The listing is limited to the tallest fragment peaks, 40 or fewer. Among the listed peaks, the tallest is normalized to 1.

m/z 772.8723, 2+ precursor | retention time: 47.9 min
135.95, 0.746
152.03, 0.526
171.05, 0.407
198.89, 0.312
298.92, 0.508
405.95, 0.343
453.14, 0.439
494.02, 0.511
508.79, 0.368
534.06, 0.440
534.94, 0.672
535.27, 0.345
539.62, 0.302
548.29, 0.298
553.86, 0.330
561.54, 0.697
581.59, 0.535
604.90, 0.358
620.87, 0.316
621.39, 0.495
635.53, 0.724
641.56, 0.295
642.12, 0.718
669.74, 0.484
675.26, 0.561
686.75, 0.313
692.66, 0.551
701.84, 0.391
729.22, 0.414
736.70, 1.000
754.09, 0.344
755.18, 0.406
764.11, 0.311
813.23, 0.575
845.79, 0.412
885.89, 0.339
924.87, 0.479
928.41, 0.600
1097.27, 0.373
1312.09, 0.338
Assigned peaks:
813.23	y8
928.41	y9
171.05	a2
764.11	parent-H2O++
What it could be:
1. VVAAM[Oxidation]EDPNPSVSGR, 60%
2. something unlisted, 40%
Measured neutral mass: 1543.730 Da

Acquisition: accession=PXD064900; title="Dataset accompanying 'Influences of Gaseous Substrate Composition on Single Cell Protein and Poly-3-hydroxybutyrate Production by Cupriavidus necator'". Sample origin: Cupriavidus necator H16. Cupriavidus necator was grown in bioreactors on different H2:CO2 gas ratios (1:1, 3:1, 8:1) to study single cell protein and PHB production. Cell pellets were sampled on days 0, 1 and 7 for label-free proteomics to compare protein expression across gas ratios and time. Sample details: strain: H16 (ATCC 17699); material: cell pellet; medium: defined minimal medium DSM 55 modified. Digestion: trypsin. The experiment used Orbitrap Fusion Lumos as its mass spectrometer. Expect fragment mass errors of up to 0.5 m/z.